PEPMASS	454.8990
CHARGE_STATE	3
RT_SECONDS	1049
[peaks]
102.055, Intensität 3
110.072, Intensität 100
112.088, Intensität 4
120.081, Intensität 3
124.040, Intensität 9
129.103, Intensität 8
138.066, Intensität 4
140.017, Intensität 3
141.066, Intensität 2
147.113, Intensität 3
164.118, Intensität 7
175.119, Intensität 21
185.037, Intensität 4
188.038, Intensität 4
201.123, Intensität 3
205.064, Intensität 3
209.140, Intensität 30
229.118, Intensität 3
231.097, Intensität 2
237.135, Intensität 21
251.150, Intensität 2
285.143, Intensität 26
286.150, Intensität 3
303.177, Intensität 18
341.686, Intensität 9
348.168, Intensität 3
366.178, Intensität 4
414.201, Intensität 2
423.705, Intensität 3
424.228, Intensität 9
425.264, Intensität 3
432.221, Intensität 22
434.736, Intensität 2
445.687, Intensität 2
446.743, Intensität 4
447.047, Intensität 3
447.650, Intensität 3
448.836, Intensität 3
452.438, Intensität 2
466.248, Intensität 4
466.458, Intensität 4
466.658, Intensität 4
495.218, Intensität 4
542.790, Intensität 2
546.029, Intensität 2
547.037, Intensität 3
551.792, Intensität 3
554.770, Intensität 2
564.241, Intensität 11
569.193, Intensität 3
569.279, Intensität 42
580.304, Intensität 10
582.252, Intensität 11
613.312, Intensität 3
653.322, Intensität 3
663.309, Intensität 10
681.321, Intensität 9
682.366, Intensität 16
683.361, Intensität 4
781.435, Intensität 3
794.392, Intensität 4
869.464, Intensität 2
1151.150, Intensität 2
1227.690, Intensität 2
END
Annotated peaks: {"y1 +R": 175.12, "y2 +Q": 303.18, "y3 +E": 432.22, "y4 +H": 569.28, "y4²⁺": 285.14, "y5 +L": 682.37, "y5²⁺": 341.69, "y6 +V": 781.44, "y7²⁺ +S": 434.74, "y10²⁺ +VEE": 613.31, "b2 +HV": 237.14, "b3 +E": 366.18, "b4 +E": 495.22, "b5 +S": 582.25, "b6 +V": 681.32, "y2-NH3": 286.15, "y9-H2O²⁺": 554.77, "b3-H2O": 348.17, "b5-H2O": 564.24, "b6-H2O": 663.31, "a2": 209.14, "a6": 653.32, "int(VE-CO)": 201.12, "int(VE)": 229.12, "int(LH)": 251.15, "imm(E)": 102.06, "imm(H)": 110.07, "imm(R-NH3)": 112.09}
Matches:
  HVEESVLHEQR (confidence 99%)
Modifications: none; Theoretical neutral mass: 1361.6688 Da; Error: +4.7 ppm; Cleavages seen: 10 of 10; Protein match: Phospholipid-transporting ATPase VB (ATP10B, O94823); Taxon: Homo sapiens; Neutral mass: 1361.675 Da

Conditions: Source species: Homo sapiens. Digest: trypsin. Ion dissociation was performed by HCD.